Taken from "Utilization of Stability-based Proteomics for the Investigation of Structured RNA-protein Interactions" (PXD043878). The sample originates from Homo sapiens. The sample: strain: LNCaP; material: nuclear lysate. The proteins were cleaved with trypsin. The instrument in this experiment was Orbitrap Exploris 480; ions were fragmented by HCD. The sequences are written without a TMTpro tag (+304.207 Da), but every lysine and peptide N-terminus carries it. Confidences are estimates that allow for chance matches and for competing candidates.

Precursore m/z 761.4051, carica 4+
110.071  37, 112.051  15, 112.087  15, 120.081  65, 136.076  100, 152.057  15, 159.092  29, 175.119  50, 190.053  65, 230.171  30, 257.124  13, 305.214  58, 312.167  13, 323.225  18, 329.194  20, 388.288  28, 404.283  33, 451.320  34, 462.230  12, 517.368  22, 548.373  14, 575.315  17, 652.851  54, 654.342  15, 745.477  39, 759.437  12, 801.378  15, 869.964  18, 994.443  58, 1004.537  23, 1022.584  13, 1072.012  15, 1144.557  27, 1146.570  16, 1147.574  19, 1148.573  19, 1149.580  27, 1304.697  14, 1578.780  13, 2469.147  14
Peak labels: 112.087 [Imm-R-NH3]; 136.076 [Imm-Y]; 159.092 [Imm-W]; 175.119 [y1]; 305.214 [intact tag]; 312.167 [y3-NH3]; 329.194 [y3]; 404.283 [b1]; 517.368 [b2]; 652.851 [y9^2+]; 745.477 [b4]; 869.964 [b11^2+]; 1149.580 [y16^2+]; 1304.697 [y9]
Suggested sequence: VLIDIREYWMDPEGEMKPGR, highly likely, 90%
Chemical formula: C124[13C]14H218N30[15N]4O38S2
Monoisotopic mass: 3041.5964 Da
Error: -1.7 ppm
Share of listed intensity explained: 44%
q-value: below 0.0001
Protein match: Activated RNA polymerase II transcriptional coactivator p15 (SUB1, P53999)
Position in protein: 81-100
Taxon: Homo sapiens
Neutral mass: 3041.591 Da
Order not shown by the fragments: I3-D4, I5-D11, P12-K17, P18-G19